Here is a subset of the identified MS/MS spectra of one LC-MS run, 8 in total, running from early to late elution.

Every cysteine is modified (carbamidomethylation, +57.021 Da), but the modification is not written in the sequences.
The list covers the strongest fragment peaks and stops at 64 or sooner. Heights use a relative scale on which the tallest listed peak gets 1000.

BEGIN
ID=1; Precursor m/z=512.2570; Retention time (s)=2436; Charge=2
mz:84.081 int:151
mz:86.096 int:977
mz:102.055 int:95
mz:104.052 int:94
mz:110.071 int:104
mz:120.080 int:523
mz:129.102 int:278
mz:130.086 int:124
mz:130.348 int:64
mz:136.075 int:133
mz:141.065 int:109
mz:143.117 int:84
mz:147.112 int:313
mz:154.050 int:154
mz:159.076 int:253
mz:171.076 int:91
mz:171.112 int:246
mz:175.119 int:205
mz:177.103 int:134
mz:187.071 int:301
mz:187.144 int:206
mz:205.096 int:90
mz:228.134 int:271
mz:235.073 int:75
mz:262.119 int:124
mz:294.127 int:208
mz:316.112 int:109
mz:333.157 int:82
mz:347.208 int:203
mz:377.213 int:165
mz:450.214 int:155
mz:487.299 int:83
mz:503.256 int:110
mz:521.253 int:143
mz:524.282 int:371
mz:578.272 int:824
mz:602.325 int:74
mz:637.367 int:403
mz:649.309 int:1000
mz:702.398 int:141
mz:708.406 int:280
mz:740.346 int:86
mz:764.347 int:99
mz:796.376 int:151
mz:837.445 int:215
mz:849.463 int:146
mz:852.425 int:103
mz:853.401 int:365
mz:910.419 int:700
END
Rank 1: LGGFAGASMGR (high, 99%)
Bond coverage: 8 of 10 | Neutral mass: 1022.499 Da
Peaks accounted for: {"y1+": 175.119, "y4+": 450.214, "y5+": 521.253, "y6+": 578.272, "y7+": 649.309, "y8+": 796.376, "y9+": 853.401, "y10+": 910.419, "b2+": 171.112, "b3+": 228.134, "b6+": 503.256, "a2+": 143.117, "internal AS-H2O": 141.065, "internal AS": 159.076, "internal GF-CO": 177.103, "internal GF": 205.096, "internal GGF": 262.119, "internal GGFA": 333.157, "imm. L/I": 86.096, "imm. M": 104.052, "imm. F": 120.080}

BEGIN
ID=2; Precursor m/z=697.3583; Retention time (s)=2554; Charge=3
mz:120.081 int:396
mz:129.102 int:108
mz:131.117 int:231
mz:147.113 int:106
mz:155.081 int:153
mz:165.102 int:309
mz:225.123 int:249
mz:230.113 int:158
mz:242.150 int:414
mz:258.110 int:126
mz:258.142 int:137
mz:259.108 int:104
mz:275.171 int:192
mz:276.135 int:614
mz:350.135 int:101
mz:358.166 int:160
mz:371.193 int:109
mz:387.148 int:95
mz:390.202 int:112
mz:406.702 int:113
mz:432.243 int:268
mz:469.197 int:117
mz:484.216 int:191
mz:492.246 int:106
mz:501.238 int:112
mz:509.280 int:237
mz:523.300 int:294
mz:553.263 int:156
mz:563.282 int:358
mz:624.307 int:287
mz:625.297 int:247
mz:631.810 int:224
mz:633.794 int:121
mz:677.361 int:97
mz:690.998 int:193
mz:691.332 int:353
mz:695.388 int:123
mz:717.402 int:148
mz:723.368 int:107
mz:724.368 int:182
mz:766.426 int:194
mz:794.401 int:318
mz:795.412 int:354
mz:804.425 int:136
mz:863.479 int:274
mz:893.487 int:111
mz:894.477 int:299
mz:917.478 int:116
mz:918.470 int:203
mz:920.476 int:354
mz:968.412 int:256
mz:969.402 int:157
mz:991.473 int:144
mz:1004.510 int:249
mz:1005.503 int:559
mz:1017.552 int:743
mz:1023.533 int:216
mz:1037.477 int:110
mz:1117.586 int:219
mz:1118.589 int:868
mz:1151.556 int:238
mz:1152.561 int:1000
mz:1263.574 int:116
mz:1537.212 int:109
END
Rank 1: TQQLSANSAATPGPAATPPGPR (fairly high, 90%)
Bond coverage: 8 of 21 | Neutral mass: 2089.053 Da
Peaks accounted for: {"y3++": 165.102, "y5+": 523.300, "y7+": 695.388, "y8+": 766.426, "y9+": 863.479, "y9++": 432.243, "y11+": 1017.552, "y11++": 509.280, "y12+": 1118.589, "b2+": 230.113, "b12-H2O+": 1152.561}

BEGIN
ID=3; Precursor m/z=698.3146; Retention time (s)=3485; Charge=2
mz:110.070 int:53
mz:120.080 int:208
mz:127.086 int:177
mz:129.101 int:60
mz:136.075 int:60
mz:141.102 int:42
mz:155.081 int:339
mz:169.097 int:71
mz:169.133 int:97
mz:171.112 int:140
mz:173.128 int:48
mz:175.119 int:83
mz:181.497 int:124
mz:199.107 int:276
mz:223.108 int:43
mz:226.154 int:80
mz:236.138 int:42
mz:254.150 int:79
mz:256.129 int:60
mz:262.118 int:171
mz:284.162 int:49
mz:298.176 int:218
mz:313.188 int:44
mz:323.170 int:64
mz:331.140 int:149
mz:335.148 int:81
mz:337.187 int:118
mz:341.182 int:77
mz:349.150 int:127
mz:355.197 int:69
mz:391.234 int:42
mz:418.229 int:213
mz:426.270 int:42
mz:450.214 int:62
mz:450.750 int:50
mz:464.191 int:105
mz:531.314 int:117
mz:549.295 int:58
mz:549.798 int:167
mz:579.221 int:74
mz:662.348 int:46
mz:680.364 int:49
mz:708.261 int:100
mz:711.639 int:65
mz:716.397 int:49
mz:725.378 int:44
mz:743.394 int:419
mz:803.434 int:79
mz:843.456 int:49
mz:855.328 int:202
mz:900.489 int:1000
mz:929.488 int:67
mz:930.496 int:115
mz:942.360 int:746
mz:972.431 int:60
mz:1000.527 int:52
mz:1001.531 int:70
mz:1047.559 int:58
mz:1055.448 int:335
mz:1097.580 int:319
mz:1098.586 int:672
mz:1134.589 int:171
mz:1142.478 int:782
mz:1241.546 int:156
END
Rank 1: GPVSLSFEDECR (high, 99%)
Bond coverage: 10 of 11 | Neutral mass: 1394.615 Da
Peaks accounted for: {"y1+": 175.119, "y2+": 335.148, "y3+": 464.191, "y4+": 579.221, "y5+": 708.261, "y6+": 855.328, "y7+": 942.360, "y8+": 1055.448, "y9+": 1142.478, "y10+": 1241.546, "b2+": 155.081, "b3+": 254.150, "b4+": 341.182, "b3-H2O+": 236.138, "b4-H2O+": 323.170, "a2+": 127.086, "a3+": 226.154, "a4+": 313.188, "internal PVS": 284.162, "imm. F": 120.080}
Probably co-isolated: TPVPASVPDLPSSK (2+), giving b2+ 199.107, b3+ 298.176, y4+ 418.229, y5+ 531.314, y7+ 743.394, y9+ 929.488, y10+ 1000.527, y11+ 1097.580

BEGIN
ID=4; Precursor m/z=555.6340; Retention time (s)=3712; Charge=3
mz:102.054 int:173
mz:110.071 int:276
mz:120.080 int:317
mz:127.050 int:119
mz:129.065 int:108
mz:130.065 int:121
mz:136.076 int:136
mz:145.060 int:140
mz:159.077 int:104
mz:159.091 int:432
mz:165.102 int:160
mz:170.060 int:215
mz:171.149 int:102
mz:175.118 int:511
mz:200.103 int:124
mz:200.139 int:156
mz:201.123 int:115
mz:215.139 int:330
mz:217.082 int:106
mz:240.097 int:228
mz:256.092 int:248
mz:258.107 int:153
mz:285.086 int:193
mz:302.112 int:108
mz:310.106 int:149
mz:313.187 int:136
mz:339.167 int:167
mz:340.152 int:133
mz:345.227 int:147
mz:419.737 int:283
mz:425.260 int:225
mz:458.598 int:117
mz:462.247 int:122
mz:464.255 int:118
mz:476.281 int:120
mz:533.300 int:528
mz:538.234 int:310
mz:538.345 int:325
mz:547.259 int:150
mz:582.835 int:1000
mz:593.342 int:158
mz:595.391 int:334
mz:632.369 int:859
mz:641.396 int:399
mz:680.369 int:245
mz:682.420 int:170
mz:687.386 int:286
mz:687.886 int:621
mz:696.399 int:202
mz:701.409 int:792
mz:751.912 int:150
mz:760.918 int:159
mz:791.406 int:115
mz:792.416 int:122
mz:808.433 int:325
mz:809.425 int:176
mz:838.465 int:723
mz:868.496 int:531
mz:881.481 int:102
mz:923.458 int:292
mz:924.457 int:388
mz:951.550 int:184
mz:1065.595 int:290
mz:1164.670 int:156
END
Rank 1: GSEQVVNLHYLLHR (high, 99%)
Bond coverage: 11 of 13 | Neutral mass: 1663.880 Da
Peaks accounted for: {"y1+": 175.118, "y3+": 425.260, "y4+": 538.345, "y5+": 701.409, "y6+": 838.465, "y6++": 419.737, "y7+": 951.550, "y7++": 476.281, "y8+": 1065.595, "y8++": 533.300, "y9+": 1164.670, "y9++": 582.835, "y10++": 632.369, "y11++": 696.399, "y12++": 760.918, "b2+": 145.060, "y11-NH3++": 687.886, "y12-H2O++": 751.912, "b2-H2O+": 127.050, "b3-H2O+": 256.092, "internal SE": 217.082, "internal EQ-H2O": 240.097, "internal EQ": 258.107, "internal VVN": 313.187, "imm. E": 102.054, "imm. H": 110.071, "imm. Y": 136.076}

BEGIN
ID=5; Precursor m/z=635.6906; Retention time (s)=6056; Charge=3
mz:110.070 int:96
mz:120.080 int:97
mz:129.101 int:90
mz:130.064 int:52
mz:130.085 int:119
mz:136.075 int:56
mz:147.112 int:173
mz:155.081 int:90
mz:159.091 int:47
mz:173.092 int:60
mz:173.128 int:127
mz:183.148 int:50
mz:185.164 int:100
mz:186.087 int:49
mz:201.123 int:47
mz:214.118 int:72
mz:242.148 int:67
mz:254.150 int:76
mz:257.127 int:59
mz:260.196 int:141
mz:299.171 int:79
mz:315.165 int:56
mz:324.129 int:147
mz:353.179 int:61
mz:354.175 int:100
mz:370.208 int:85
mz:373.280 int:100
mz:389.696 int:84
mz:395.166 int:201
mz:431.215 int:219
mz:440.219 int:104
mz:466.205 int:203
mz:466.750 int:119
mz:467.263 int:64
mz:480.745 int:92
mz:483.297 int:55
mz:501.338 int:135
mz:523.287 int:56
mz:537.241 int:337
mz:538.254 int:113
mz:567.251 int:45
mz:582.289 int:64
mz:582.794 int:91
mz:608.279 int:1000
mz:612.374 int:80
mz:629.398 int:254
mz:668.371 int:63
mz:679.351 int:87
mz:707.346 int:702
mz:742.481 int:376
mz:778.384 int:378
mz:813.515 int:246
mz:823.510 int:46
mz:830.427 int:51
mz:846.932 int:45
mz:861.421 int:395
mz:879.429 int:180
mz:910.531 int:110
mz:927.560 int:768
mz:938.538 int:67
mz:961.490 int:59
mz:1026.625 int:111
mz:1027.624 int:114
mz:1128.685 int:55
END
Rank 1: DAHAAAAVATVNALQQLLK (high, 99%)
Bond coverage: 16 of 18 | Neutral mass: 1904.050 Da
Peaks accounted for: {"y1+": 147.112, "y2+": 260.196, "y3+": 373.280, "y4+": 501.338, "y5+": 629.398, "y6+": 742.481, "y7+": 813.515, "y8+": 927.560, "y9+": 1026.625, "b3+": 324.129, "b4+": 395.166, "b5+": 466.205, "b6+": 537.241, "b7+": 608.279, "b8+": 707.346, "b8++": 354.175, "b9+": 778.384, "b9++": 389.696, "b10+": 879.429, "b10++": 440.219, "b13++": 582.289, "y1-H2O+": 129.101, "y1-NH3+": 130.085, "y5-NH3+": 612.374, "y8-NH3+": 910.531, "b10-H2O+": 861.421, "b10-H2O++": 431.215, "b11-H2O++": 480.745, "b12-NH3++": 538.254, "a8+": 679.351, "internal AT-H2O": 155.081, "internal AT": 173.092, "internal TV-CO": 173.128, "internal NA": 186.087, "internal TV": 201.123, "internal VN": 214.118, "internal LQ": 242.148, "internal NAL": 299.171, "internal TVN": 315.165, "internal LQQ": 370.208, "imm. H": 110.070, "b13++ iso1": 582.794, "y9+ iso1": 1027.624}

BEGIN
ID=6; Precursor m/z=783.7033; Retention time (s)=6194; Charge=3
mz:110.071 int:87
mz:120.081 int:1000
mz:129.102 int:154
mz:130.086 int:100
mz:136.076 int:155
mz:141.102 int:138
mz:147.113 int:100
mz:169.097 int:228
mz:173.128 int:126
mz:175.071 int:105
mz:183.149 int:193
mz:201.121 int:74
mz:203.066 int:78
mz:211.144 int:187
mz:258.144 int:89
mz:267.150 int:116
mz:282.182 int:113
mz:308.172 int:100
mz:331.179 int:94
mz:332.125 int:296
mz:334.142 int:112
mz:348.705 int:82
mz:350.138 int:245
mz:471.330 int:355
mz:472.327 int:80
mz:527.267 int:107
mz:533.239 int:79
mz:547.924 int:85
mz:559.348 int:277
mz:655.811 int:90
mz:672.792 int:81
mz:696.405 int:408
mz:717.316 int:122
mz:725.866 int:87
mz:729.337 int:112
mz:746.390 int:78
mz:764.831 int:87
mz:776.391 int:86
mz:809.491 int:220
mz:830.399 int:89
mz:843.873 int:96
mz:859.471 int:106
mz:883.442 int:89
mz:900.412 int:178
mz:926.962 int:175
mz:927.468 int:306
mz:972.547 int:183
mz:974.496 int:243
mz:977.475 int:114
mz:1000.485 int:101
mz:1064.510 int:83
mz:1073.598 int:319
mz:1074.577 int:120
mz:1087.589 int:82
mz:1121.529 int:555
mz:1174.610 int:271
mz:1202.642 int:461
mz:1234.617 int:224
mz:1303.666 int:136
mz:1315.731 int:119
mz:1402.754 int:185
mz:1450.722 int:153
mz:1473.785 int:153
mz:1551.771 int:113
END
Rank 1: DSFFSDVTFESLDICDPVKK (high, 99%)
Bond coverage: 14 of 19 | Neutral mass: 2348.088 Da
Peaks accounted for: {"y1+": 147.113, "y4+": 471.330, "y6+": 746.390, "y7+": 859.471, "y8+": 974.496, "y9+": 1087.589, "y10+": 1174.610, "y11+": 1303.666, "y12+": 1450.722, "y12++": 725.866, "y13+": 1551.771, "y13++": 776.391, "y15++": 883.442, "y16++": 926.962, "y17++": 1000.485, "b2+": 203.066, "b3+": 350.138, "y1-H2O+": 129.102, "y1-NH3+": 130.086, "b3-H2O+": 332.125, "a2+": 175.071, "imm. F": 120.081, "y16++ iso1": 927.468}
Probably co-isolated: LPAMGGIPHDTYGM(ox)TTASIETYIHGILEK (4+), giving b2+ 211.144, b3+ 282.182, b6+ 527.267, y5+ 559.348, y6+ 696.405, y7+ 809.491, y8+ 972.547, y9+ 1073.598, y10+ 1202.642, y11+ 1315.731, y12+ 1402.754

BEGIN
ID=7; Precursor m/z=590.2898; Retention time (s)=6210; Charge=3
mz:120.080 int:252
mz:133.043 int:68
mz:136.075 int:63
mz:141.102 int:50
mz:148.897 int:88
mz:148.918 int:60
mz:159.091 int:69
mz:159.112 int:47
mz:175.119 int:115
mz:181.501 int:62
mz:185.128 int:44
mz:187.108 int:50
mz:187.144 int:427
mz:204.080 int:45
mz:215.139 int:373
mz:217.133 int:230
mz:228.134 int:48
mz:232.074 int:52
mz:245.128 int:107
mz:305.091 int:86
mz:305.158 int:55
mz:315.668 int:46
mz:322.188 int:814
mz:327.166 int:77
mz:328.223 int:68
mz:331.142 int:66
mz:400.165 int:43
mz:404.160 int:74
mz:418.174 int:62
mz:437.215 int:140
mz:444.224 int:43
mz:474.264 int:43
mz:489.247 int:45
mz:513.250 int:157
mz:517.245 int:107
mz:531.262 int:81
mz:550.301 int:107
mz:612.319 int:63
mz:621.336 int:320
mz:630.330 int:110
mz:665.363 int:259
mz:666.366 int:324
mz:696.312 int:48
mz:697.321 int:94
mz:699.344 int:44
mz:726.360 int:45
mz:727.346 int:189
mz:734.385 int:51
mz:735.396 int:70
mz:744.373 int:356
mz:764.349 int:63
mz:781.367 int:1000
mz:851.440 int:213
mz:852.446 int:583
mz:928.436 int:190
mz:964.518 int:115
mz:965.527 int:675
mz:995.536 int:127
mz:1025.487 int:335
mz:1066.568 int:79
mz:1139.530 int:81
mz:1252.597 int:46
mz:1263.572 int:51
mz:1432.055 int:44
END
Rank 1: VSGCILNPFCAIDFR (high, 99%)
Bond coverage: 12 of 14 | Neutral mass: 1767.848 Da
Peaks accounted for: {"y1+": 175.119, "y2+": 322.188, "y3+": 437.215, "y4+": 550.301, "y5+": 621.336, "y6+": 781.367, "y7+": 928.436, "y8+": 1025.487, "y8++": 513.250, "y9+": 1139.530, "b2+": 187.108, "b4+": 404.160, "b5+": 517.245, "b6+": 630.330, "b7+": 744.373, "y2-NH3+": 305.158, "b6-H2O+": 612.319, "b7-H2O+": 726.360, "b7-NH3+": 727.346, "a2+": 159.112, "a5+": 489.247, "internal AI": 185.128, "internal CA-CO": 204.080, "internal PF-CO": 217.133, "internal LN": 228.134, "internal CA": 232.074, "internal PF": 245.128, "internal SGC": 305.091, "internal GCI": 331.142, "internal SGCI": 418.174, "imm. F": 120.080, "imm. C(cam)": 133.043}

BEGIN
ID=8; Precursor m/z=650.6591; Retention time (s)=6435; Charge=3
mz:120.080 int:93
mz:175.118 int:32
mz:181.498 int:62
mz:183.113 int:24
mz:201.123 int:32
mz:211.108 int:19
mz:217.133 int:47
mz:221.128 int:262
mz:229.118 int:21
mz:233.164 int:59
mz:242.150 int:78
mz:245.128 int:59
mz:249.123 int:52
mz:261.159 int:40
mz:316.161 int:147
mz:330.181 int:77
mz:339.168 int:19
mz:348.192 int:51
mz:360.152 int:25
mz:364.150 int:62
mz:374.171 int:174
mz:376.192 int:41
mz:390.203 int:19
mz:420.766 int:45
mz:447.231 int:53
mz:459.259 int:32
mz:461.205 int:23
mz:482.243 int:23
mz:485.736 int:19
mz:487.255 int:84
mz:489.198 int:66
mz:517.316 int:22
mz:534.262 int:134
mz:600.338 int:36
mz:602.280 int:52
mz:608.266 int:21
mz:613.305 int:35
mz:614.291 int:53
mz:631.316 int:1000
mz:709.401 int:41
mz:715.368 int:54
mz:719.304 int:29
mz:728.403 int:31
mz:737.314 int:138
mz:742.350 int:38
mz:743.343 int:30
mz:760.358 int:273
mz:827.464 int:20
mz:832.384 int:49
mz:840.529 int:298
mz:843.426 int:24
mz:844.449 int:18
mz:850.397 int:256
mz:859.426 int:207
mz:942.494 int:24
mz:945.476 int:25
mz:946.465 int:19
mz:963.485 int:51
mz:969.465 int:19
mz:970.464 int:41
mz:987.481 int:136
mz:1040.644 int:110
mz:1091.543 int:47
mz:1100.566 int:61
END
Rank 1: TFDPFEILQVEPSASNR (high, 99%)
Bond coverage: 14 of 16 | Neutral mass: 1948.955 Da
Peaks accounted for: {"y1+": 175.118, "y3+": 376.192, "y4+": 447.231, "y5+": 534.262, "y6+": 631.316, "y6++": 316.161, "y7+": 760.358, "y8+": 859.426, "y9+": 987.481, "y10+": 1100.566, "b2+": 249.123, "b3+": 364.150, "b4+": 461.205, "b5+": 608.266, "b6+": 737.314, "b7+": 850.397, "b8+": 963.485, "b9+": 1091.543, "y6-H2O+": 613.305, "y6-NH3+": 614.291, "y7-H2O+": 742.350, "y9-H2O+": 969.465, "y9-NH3+": 970.464, "y9-NH3++": 485.736, "b6-H2O+": 719.304, "b7-H2O+": 832.384, "b8-H2O+": 945.476, "a2+": 221.128, "internal VE-CO": 201.123, "internal VE-H2O": 211.108, "internal PF-CO": 217.133, "internal VE": 229.118, "internal LQ": 242.150, "internal PF": 245.128, "internal FDP": 360.152, "internal PFE": 374.171, "internal FEI": 390.203, "internal PFEI": 487.255, "internal DPFE": 489.198, "internal PFEIL": 600.338, "imm. F": 120.080}

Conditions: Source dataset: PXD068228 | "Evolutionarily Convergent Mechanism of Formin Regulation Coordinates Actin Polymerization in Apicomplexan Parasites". The sample under study is from Toxoplasma gondii ME49. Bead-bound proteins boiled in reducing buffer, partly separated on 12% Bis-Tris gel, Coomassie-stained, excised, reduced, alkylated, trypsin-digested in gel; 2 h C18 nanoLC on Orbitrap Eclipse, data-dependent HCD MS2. Conditions of this sample: strain: ME49; extract: in-gel tryptic digest. Digestion: trypsin. Spectra were acquired on Orbitrap Eclipse.